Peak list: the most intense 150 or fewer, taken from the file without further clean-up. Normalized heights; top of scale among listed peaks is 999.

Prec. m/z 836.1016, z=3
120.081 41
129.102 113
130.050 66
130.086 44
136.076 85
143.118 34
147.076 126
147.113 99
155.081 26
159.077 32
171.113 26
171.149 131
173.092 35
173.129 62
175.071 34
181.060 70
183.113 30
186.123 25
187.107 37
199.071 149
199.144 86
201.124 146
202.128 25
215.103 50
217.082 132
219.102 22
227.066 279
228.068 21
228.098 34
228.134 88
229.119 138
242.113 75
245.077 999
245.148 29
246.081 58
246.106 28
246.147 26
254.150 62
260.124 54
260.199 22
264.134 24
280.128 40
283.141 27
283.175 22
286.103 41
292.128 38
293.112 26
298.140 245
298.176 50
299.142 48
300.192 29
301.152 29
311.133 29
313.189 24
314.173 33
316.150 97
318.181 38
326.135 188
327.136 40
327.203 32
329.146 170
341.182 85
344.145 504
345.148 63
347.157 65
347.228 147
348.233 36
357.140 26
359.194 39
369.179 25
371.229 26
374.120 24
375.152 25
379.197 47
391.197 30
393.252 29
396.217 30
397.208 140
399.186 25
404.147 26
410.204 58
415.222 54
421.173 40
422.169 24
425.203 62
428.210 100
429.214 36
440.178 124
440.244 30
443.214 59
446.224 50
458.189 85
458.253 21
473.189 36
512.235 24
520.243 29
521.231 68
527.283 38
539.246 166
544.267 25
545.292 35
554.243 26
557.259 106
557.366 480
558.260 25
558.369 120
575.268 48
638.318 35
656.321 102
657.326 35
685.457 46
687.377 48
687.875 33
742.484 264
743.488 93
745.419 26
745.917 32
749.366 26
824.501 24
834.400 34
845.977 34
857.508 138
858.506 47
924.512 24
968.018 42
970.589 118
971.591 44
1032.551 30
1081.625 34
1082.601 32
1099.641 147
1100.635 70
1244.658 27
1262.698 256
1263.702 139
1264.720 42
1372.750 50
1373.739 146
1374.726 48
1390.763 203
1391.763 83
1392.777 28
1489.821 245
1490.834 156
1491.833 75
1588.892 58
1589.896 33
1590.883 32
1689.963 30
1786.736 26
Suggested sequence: EDVVESSATVVQYELDGKPISLK, very high, 99%
Chemical formula: C110H180N26O40; Calculated monoisotopic mass: 2505.2850 Da; Share of listed intensity explained: 72%; Bond coverage: 19 of 22; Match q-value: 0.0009; Order not fixed by the main ion series: E1-D2, S7-A8, P19-I20
Peaks accounted for:
129.102,y1-H2O
130.086,y1-NH3
136.076,imm. Y
147.076,SS-CO internal
147.113,y1
155.081,AT-H2O internal
159.077,SA internal
171.149,VV-CO internal
173.092,AT internal
173.129,TV-CO internal
175.071,SS internal
183.113,TV-H2O internal
186.123,GK internal
187.107,DV-CO internal
199.144,VV internal
201.124,TV internal
202.128,TV internal isotope
215.103,DV internal
217.082,a2
227.066,b2-H2O
228.068,b2-H2O isotope
228.098,SSA-H2O internal
228.134,VQ internal
229.119,VE internal
242.113,SAT-H2O internal
245.077,b2
246.081,b2 isotope
246.106,SSA internal
260.124,SAT internal
260.199,y2
264.134,QY-CO internal
283.175,GKP internal
292.128,QY internal
293.112,YE internal
298.176,PIS internal
300.192,TVV internal
301.152,DGK internal
314.173,DVV internal
316.150,a3
326.135,b3-H2O
327.136,b3-H2O isotope
327.203,VVQ internal
344.145,b3
345.148,b3 isotope
347.157,SSAT internal
347.228,y3
348.233,y3 isotope
359.194,SATV internal
371.229,ATVV internal
375.152,ESSA internal
391.197,VQY internal
415.222,a4
421.173,QYE internal
425.203,b4-H2O
443.214,b4
520.243,VQYE internal
554.243,b5-H2O
557.366,y5
558.369,y5 isotope
685.457,y6
687.377,y12-NH3++
687.875,y12-NH3++ isotope
742.484,y7
743.488,y7 isotope
745.419,y13++
745.917,y13++ isotope
857.508,y8
858.506,y8 isotope
924.512,y17++
968.018,y18++
970.589,y9
971.591,y9 isotope
1032.551,y19++
1081.625,y10-H2O
1082.601,y10-NH3
1099.641,y10
1100.635,y10 isotope
1262.698,y11
1263.702,y11 isotope
1372.750,y12-H2O
1373.739,y12-NH3
1390.763,y12
1391.763,y12 isotope
1392.777,y12 2nd isotope
1489.821,y13
1490.834,y13 isotope
1491.833,y13 2nd isotope
1588.892,y14
1589.896,y14 isotope
1689.963,y15

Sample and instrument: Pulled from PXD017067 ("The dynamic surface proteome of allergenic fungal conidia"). Sample details: strain: CEA10; material: resting conidia. The proteins were cleaved with trypsin. Instrument | Q Exactive.